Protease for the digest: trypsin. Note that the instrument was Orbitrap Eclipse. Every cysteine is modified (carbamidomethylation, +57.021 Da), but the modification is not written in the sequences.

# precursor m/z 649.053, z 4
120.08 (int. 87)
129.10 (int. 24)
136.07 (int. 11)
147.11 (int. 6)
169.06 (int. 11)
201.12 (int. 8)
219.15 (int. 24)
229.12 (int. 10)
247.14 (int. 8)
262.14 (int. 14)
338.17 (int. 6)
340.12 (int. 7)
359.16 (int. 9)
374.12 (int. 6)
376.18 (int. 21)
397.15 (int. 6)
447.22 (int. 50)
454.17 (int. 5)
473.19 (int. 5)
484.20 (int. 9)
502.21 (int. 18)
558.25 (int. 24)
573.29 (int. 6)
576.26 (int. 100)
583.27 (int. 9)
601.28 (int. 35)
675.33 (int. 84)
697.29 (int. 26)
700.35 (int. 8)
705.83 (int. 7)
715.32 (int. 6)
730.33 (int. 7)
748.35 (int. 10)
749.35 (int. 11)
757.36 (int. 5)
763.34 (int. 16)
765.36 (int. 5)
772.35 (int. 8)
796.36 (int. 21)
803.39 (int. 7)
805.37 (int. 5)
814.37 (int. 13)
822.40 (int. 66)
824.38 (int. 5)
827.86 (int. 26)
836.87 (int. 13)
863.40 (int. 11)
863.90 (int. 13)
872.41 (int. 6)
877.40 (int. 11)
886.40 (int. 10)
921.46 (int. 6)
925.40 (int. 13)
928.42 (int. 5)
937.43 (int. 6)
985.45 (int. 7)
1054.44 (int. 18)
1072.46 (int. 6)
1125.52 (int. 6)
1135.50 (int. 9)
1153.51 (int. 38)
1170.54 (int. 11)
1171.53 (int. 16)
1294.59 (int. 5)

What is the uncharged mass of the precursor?
2592.183 Da; that is (m/z − 1.00728) times 4.

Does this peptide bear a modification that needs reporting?
Modifications to report: none.

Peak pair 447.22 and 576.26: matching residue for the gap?
The step is 129.04; glutamate (E) has residue mass 129.04 and matches it.

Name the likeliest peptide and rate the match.
EGGGGGGKDVEEVKEDEVFVEANDK
Confidence in the match: 0.99
Next best: none

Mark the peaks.
y5 (576.26), imm F (120.08), y6 (675.33), y7 (822.40), y4 (447.22), b13-18 (1153.51), b17-18^2+ (827.86), b9-18 (697.29), b17^3+ (558.25), internal-VF-28 (219.15), y1-18 (129.10), b10-18 (796.36), y3 (376.18), internal-KEDE (502.21), b12-18 (1054.44), b16-18^2+ (763.34), b13 (1171.53), y2 (262.14), b17^2+ (836.87), b11-18 (925.40), b10 (814.37), b18-18^2+ (877.40), b2-18 (169.06), b18^2+ (886.40), internal-VE (229.12), y10^2+ (583.27), y3-17 (359.16), internal-VF (247.14), b16^2+ (772.35), internal-VE-28 (201.12), b15-18^2+ (705.83), b5-18 (340.12), y1 (147.11), b12 (1072.46), y6^2+ (338.17), b6-18 (397.15), internal-EDE (374.12), y8 (921.46), y7-17 (805.37), y11 (1294.59), internal-DVEE (473.19), b7-18 (454.17)

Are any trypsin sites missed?
Uncut after K8 and K14; total 2.

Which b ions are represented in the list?
b10, b12, b13, b16, b17 and b18.